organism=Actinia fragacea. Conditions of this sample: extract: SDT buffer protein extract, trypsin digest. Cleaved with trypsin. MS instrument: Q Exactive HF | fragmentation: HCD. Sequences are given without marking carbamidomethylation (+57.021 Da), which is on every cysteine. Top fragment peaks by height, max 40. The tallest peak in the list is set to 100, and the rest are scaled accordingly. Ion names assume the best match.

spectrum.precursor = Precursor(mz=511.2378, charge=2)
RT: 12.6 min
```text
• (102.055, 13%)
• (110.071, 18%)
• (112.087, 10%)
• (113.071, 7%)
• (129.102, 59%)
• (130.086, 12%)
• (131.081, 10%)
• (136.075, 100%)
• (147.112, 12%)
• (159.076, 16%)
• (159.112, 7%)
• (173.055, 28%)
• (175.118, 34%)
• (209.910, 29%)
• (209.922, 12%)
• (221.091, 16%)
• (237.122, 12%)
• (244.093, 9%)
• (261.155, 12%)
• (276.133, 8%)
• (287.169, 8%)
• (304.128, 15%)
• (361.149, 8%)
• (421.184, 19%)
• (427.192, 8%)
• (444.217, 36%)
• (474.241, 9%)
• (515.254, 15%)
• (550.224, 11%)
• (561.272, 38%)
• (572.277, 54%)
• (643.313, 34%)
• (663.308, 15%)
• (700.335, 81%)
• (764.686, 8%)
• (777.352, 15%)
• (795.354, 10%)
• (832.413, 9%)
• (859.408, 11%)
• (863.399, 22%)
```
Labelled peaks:
* 175.118 = y(1)
* 444.217 = y(4)
* 515.254 = y(5)
* 572.277 = y(6)
* 643.313 = y(7)
* 700.335 = y(8)
* 863.399 = y(9)
* 159.076 = b(2)
* 427.192 = y(4)-NH3
* 304.128 = b(3)-H2O
* 361.149 = b(4)-H2O
* 131.081 = a(2)
* 221.091 = internal YG
* 112.087 = immonium R-NH3
* 136.075 = immonium Y
Proposed peptides:
1. GTYGAGAGPDR (99%)
Modified residues: none | Molecular formula: C42H64N14O16 | Calculated mass: 1020.4625 Da | Bonds covered: 7 of 10 | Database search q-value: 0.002